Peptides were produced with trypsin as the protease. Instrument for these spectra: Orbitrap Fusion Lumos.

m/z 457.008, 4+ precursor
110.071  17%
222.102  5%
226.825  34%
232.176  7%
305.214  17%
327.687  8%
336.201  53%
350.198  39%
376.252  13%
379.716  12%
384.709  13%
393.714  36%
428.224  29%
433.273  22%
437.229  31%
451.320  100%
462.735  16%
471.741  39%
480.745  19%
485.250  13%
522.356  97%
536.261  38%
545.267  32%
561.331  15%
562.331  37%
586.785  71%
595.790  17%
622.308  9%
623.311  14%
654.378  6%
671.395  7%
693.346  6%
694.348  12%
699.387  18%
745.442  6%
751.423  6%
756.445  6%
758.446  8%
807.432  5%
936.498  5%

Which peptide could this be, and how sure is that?
(+304.21)-AWHSSSETIAK(+304.21) (0.99)

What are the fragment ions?
451.32,y1
522.36,y2
433.27,y5^2
376.25,b1
562.33,b2
699.39,b3
350.20,b3^2
393.71,b4^2
437.23,b5^2
480.75,b6^2
545.27,b7^2
595.79,b8^2
384.71,b4-H2O^2
428.22,b5-H2O^2
471.74,b6-H2O^2
536.26,b7-H2O^2
586.79,b8-H2O^2
671.40,a3
110.07,imm. H
305.21,whole tag